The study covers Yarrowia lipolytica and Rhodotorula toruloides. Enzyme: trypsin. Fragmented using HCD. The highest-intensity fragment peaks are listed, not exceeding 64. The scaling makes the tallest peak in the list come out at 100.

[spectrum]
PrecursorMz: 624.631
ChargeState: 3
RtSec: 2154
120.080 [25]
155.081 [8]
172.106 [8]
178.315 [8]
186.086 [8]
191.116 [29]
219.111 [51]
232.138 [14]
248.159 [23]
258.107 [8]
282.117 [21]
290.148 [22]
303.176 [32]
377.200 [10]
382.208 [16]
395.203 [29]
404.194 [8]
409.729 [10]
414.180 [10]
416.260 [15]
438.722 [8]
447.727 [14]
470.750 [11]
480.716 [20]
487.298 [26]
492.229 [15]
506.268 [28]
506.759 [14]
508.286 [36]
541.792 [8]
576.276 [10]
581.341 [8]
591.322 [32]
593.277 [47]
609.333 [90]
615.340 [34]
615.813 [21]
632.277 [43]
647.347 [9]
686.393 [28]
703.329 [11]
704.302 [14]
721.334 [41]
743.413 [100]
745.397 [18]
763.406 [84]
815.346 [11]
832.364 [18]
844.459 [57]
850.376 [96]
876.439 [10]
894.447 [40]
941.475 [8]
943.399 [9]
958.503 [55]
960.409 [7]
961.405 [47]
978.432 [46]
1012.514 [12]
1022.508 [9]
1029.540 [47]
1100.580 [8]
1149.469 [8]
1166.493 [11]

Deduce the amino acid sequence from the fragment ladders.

The 3+ precursor ion, m/z 624.631, has neutral mass 1870.871 Da.

y ladder, read from the C-terminal end, beginning with water plus a proton (19.018):
y2 248.159: +229.141 = a gap, perhaps K + T
y3 377.200: +129.041 = E
y4 492.229: +115.029 = D
y5 593.277: +101.048 = T
y6 721.334: +128.057 = Q
y7 850.376: +129.042 = E
y8 978.432: +128.056 = Q
y10 1166.493: +188.061 = a gap, perhaps G + M, or S + T
From: last y ion; to: whole peptide (MH+); difference: 705.39 = a gap that this step does not resolve

We read the b series from the N-terminus, starting from a proton (1.007):
b ion 282.117: +281.110 = a gap that this step does not resolve
b ion 395.203: +113.086 = L/I
b ion 508.286: +113.083 = L/I
b ion 609.333: +101.047 = T
b ion 763.406: +154.073 = a gap, perhaps G + P
b ion 894.447: +131.041 = M
b ion 1022.508: +128.061 = Q

From b 609.333, y 1166.493 and the neutral mass: 97.06 = P
From b 763.406, y 1166.493 and the neutral mass: 57.01 = G

What the steps support is (281.110 Da)LLTPGMQEQTDE(229.141 Da); they leave the rest open. L stands for leucine or isoleucine, which have the same mass.

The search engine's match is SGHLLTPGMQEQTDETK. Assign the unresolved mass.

281.110 Da is SGH, whose residues add up to 281.112.
229.141 Da is TK, whose residues add up to 229.143.
The whole peptide comes to 1870.873 Da, against 1870.871 measured.

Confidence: 99%
Annotation: y2 (248.159); y3 (377.200); y4 (492.229); y5 (593.277); y6 (721.334); y7 (850.376); y8 (978.432); y10 (1166.493); y11^2 (632.277); b3 (282.117); b4 (395.203); b5 (508.286); b6 (609.333); b8 (763.406); b8^2 (382.208); b9 (894.447); b9^2 (447.727); b10 (1022.508); b11^2 (576.276); y6-18 (703.329); y6-17 (704.302); y7-18 (832.364); y8-17 (961.405); y8-18^2 (480.716); y10-17 (1149.469); b6-18 (591.322); b8-18 (745.397); b9-18 (876.439); b9-18^2 (438.722); a6 (581.341); int PG (155.081); int QE (258.107); int PGMQ (414.180)